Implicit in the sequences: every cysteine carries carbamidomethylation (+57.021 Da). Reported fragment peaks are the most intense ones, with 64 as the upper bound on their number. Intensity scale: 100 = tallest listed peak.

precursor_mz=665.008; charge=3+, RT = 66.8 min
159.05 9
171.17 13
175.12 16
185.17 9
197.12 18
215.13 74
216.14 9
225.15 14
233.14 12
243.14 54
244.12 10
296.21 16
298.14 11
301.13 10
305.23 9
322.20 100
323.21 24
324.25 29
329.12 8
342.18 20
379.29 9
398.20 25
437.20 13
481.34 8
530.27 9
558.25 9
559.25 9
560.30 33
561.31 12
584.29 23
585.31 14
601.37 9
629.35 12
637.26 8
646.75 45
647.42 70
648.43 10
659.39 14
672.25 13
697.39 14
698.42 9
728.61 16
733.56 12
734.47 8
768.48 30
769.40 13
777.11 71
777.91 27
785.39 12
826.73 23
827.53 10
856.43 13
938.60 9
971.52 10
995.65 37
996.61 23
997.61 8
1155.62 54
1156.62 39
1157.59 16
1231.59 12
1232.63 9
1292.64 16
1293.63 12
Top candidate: ELVVPYHCGGIALFDFR (99%)
Mods: only the fixed ones; Calculated mass: 1991.9928 Da; Source protein: ATPase, putative (Tb10.6k15.2460, Q38AF7)
Peak labels:
175.12 → y1
322.20 → y2
437.20 → y3
584.29 → y4
697.39 → y5
768.48 → y6
938.60 → y8
995.65 → y9
1155.62 → y10
1292.64 → y11
646.75 → y11^2
728.61 → y12^2
777.11 → y13^2
826.73 → y14^2
243.14 → b2
342.18 → b3
225.15 → b2-H2O
324.25 → b3-H2O
215.13 → a2
769.40 → y6 13C
996.61 → y9 13C
1156.62 → y10 13C
1293.63 → y11 13C

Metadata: The sample was sourced from Trypanosoma brucei. Experimental condition: strain: procyclic form 29-13; material: mitochondrial extract; extract: streptavidin pulldown of biotinylated proteins; genotype: RESC6-TurboID, RESC14 RNAi. Protease: trypsin. MS instrument: Orbitrap Fusion Lumos | fragmentation: HCD. Low-resolution MS/MS; allow 0.5 m/z on fragment masses.